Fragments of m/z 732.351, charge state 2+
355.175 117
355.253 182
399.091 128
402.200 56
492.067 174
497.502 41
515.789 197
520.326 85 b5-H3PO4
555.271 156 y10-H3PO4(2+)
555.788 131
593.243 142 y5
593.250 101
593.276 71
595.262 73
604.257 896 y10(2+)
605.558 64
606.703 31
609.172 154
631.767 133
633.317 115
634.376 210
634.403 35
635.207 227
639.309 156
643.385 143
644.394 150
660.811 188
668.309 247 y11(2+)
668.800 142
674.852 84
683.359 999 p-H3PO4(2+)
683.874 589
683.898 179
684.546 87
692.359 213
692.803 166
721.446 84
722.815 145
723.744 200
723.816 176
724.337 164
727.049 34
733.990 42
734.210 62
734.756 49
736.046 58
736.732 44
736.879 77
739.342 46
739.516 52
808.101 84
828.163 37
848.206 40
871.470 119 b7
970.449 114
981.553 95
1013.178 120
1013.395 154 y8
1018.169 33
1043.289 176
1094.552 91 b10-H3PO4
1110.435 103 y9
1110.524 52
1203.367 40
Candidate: KKPPS(ph)PRPGS(ph)PR, firm, 99%
PTMs: phosphorylation on S5 and phosphorylation on S10
Intensity explained: 32%
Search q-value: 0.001
Residues the ladder does not order: S5-R7, P8-R12

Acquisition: Sampled organism(s): Homo sapiens. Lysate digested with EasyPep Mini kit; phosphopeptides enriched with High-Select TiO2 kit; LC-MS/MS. Sample conditions: strain: HEK293T; material: cell lysate; extract: TiO2 phosphopeptide enrichment. Enzyme: trypsin.